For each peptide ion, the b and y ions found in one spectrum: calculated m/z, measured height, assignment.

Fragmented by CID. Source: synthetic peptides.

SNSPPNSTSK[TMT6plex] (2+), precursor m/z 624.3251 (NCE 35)
376.28:40 [y1]
431.75:20 [y6²⁺]
463.31:80 [y2]
480.27:1000 [y7²⁺]
523.79:400 [y8²⁺]
564.36:60 [y3]
580.81:30 [y9²⁺]
597.26:30 [b6]
651.39:40 [y4]
684.29:20 [b7]
765.43:10 [y5]
785.34:20 [b8]
862.48:60 [y6]
959.54:30 [y7]

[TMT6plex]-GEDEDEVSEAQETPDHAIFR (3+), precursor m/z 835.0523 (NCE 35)
322.19:156 [y2]
416.23:67 [b2]
428.23:133 [y7²⁺]
435.27:111 [y3]
478.75:133 [y8²⁺]
531.26:178 [b3]
607.30:44 [y10²⁺]
643.37:622 [y5]
660.30:133 [b4]
707.34:22 [y12²⁺]
750.86:89 [y13²⁺]
758.39:111 [y6]
775.33:489 [b5]
800.39:111 [y14²⁺]
855.45:1000 [y7]
864.91:67 [y15²⁺]
904.37:733 [b6]
922.43:22 [y16²⁺]
956.49:511 [y8]
986.95:156 [y17²⁺]
999.42:178 [b16²⁺]
1003.44:689 [b7]
1044.46:44 [y18²⁺]
1085.54:400 [y9]
1090.47:178 [b8]
1091.48:333 [b18²⁺]
1165.02:178 [b19²⁺]
1213.60:200 [y10]
1219.52:289 [b9]
1284.63:111 [y11]
1290.55:289 [b10]
1413.68:22 [y12]
1418.61:67 [b11]
1500.71:44 [y13]
1547.65:89 [b12]
1648.70:67 [b13]
1860.78:22 [b15]

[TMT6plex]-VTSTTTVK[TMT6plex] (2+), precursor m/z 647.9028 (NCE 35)
329.24:431 [b1]
339.22:17 [y4²⁺]
376.28:879 [y1]
389.75:17 [y5²⁺]
430.29:259 [b2]
433.26:34 [y6²⁺]
475.34:535 [y2]
517.32:224 [b3]
576.39:362 [y3]
618.37:431 [b4]
677.44:379 [y4]
719.41:241 [b5]
778.49:276 [y5]
820.46:224 [b6]
865.52:396 [y6]
919.53:241 [b7]
966.57:1000 [y7]

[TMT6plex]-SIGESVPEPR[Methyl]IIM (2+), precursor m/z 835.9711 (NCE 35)
317.20:40 [b1]
430.29:40 [b2]
487.31:30 [b3]
616.35:130 [b4]
643.40:1000 [y5]
648.36:50 [b10²⁺]
703.38:170 [b5]
704.90:50 [b11²⁺]
761.45:110 [b12²⁺]
772.44:20 [y6]
802.45:350 [b6]
869.49:260 [y7]
899.50:20 [b7]
968.56:40 [y8]
1028.55:740 [b8]
1055.59:140 [y9]
1184.63:20 [y10]
1241.66:120 [y11]
1354.74:60 [y12]

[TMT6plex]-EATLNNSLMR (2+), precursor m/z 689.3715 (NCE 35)
306.16:55 [y2]
359.21:575 [b1]
419.24:82 [y3]
430.25:329 [b2]
474.75:55 [y8²⁺]
506.28:164 [y4]
510.27:27 [y9²⁺]
531.30:479 [b3]
620.32:137 [y5]
644.38:575 [b4]
734.36:343 [y6]
758.42:425 [b5]
847.45:384 [y7]
872.47:260 [b6]
948.49:534 [y8]
959.50:425 [b7]
1019.53:1000 [y9]
1072.58:452 [b8]
1203.62:493 [b9]

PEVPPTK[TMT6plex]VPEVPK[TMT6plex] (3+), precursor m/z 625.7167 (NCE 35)
227.10:94 [b2]
326.17:132 [b3]
376.28:189 [y1]
399.75:94 [y5²⁺]
473.33:208 [y2]
489.79:189 [b7²⁺]
520.28:38 [b5]
539.33:585 [b8²⁺]
572.40:57 [y3]
587.86:57 [b9²⁺]
652.38:38 [b10²⁺]
678.44:19 [y8²⁺]
701.44:94 [y4]
726.96:151 [y9²⁺]
750.44:38 [b12²⁺]
775.49:1000 [y10²⁺]
798.49:377 [y5]
825.02:170 [y11²⁺]
897.56:19 [y6]
1077.65:38 [b8]

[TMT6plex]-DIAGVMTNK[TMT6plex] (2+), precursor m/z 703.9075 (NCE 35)
345.20:910 [b1]
376.28:440 [y1]
458.28:580 [b2]
475.27:20 [y7²⁺]
490.32:280 [y2]
529.32:640 [b3]
586.34:560 [b4]
591.37:520 [y3]
685.41:890 [b5]
722.41:930 [y4]
816.45:340 [b6]
821.48:230 [y5]
878.50:940 [y6]
917.50:150 [b7]
949.53:1000 [y7]
1031.54:180 [b8]
1062.62:480 [y8]

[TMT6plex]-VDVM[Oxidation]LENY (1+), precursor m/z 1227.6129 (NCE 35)
444.27:550 [b2]
538.25:10 [y4]
543.33:380 [b3]
685.29:20 [y5]
690.37:300 [b4]
784.35:10 [y6]
803.45:330 [b5]
899.38:10 [y7]
932.50:880 [b6]
1046.54:1000 [b7]

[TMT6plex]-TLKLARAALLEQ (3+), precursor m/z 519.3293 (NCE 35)
276.12:30 [y2]
389.20:40 [y3]
400.73:10 [y7²⁺]
456.81:20 [b6²⁺]
492.80:20 [y9²⁺]
502.29:50 [y4]
527.85:40 [b8²⁺]
573.32:10 [y5]
584.39:200 [b9²⁺]
640.93:440 [b10²⁺]
705.46:1000 [b11²⁺]

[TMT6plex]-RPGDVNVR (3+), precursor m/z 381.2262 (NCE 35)
175.12:250 [y1]
193.64:62 [b1²⁺]
244.15:16 [y4²⁺]
270.68:31 [b3²⁺]
274.19:94 [y2]
301.67:31 [y5²⁺]
328.19:1000 [b4²⁺]
386.27:31 [b1]
388.23:172 [y3]
434.75:750 [b6²⁺]
483.32:78 [b2]
484.28:359 [b7²⁺]
487.30:453 [y4]
602.33:78 [y5]
659.35:31 [y6]
756.40:62 [y7]
868.48:62 [b6]

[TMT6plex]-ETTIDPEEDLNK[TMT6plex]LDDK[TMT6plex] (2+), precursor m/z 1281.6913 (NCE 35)
376.28:50 [y1]
460.26:30 [b2]
491.30:60 [y2]
561.31:40 [b3]
606.33:20 [y3]
674.39:50 [b4]
719.41:20 [y4]
774.44:20 [y9²⁺]
789.42:940 [b5]
886.47:30 [b6]
887.49:420 [y11²⁺]
922.49:20 [b12²⁺]
945.00:30 [y12²⁺]
979.03:10 [b13²⁺]
1015.51:40 [b7]
1036.54:90 [b14²⁺]
1052.06:20 [y14²⁺]
1076.67:40 [y5]
1094.06:270 [b15²⁺]
1102.59:50 [y15²⁺]
1144.56:30 [b8]
1190.71:30 [y6]
1259.58:180 [b9]
1303.80:180 [y7]
1372.67:20 [b10]
1418.83:60 [y8]
1486.71:20 [b11]
1547.87:50 [y9]
1773.96:1000 [y11]
1843.97:20 [b12]
1888.99:60 [y12]
1957.05:20 [b13]

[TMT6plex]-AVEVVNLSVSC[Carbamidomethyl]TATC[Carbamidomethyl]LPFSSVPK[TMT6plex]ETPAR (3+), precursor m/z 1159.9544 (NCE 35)
400.28:53 [b2]
444.26:79 [y4]
514.31:184 [y7²⁺]
529.32:132 [b3]
563.84:26 [y8²⁺]
573.30:26 [y5]
607.36:26 [y9²⁺]
628.39:290 [b4]
650.87:53 [y10²⁺]
724.41:26 [y11²⁺]
727.46:237 [b5]
772.94:447 [y12²⁺]
829.48:211 [y13²⁺]
841.50:158 [b6]
909.49:184 [y14²⁺]
930.56:105 [y6]
954.58:316 [b7]
960.02:158 [y15²⁺]
995.54:105 [y16²⁺]
1027.61:605 [y7]
1041.61:184 [b8]
1046.06:105 [y17²⁺]
1126.68:342 [y8]
1140.68:158 [b9]
1169.59:53 [y19²⁺]
1213.71:79 [y9]
1219.12:105 [y20²⁺]
1227.71:158 [b10]
1262.64:342 [y21²⁺]
1300.74:158 [y10]
1319.18:79 [y22²⁺]
1376.20:368 [y23²⁺]
1387.75:53 [b11]
1425.74:158 [y24²⁺]
1453.28:53 [b23²⁺]
1475.27:211 [y25²⁺]
1488.79:79 [b12]
1517.80:211 [b24²⁺]
1539.79:105 [y26²⁺]
1544.86:1000 [y12]
1559.83:53 [b13]
1568.33:184 [b25²⁺]
1589.33:184 [y27²⁺]
1652.37:158 [b27²⁺]
1657.95:132 [y13]
1660.88:316 [b14]
1817.98:105 [y14]
1820.91:53 [b15]
1919.03:53 [y15]
1933.99:184 [b16]
1990.06:53 [y16]

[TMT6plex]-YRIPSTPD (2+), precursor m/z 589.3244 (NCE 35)
231.10:926 [y2]
332.15:148 [y3]
380.24:74 [b4²⁺]
393.23:111 [b1]
423.76:407 [b5²⁺]
474.28:1000 [b6²⁺]
516.23:629 [y5]
522.81:370 [b7²⁺]
549.33:481 [b2]
629.31:111 [y6]
662.42:222 [b3]
759.47:37 [b4]
785.42:111 [y7]
846.50:111 [b5]
947.55:556 [b6]

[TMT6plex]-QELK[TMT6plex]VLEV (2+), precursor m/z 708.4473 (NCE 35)
247.13:10 [y2]
358.23:90 [b1]
459.28:40 [y4]
465.32:70 [y6²⁺]
479.31:430 [b4²⁺]
487.27:180 [b2]
528.84:520 [b5²⁺]
529.84:180 [y7²⁺]
585.39:720 [b6²⁺]
600.36:120 [b3]
649.91:1000 [b7²⁺]
816.54:90 [y5]
929.62:150 [y6]
957.61:30 [b4]
1056.68:20 [b5]
1058.67:110 [y7]
1169.77:30 [b6]